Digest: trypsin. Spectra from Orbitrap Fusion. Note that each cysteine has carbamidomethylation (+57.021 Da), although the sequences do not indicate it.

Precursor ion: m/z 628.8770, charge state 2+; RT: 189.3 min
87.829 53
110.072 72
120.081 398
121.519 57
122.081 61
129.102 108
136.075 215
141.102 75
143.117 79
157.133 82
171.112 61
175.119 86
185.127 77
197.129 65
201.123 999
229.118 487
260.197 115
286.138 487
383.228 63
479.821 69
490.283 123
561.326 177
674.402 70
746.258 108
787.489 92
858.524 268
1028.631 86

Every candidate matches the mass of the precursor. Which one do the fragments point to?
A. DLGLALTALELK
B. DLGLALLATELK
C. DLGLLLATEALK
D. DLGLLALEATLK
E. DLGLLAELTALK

B.

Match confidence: 99%
Ions assigned: 260.197 [y2], 490.283 [y4], 561.326 [y5], 674.402 [y6], 787.489 [y7], 858.524 [y8], 1028.631 [y10], 229.118 [b2], 286.138 [b3], 129.102 [y1-H2O], 201.123 [a2], 143.117 [int. LG-CO], 157.133 [int. LA-CO], 171.112 [int. LG], 185.127 [int. LA]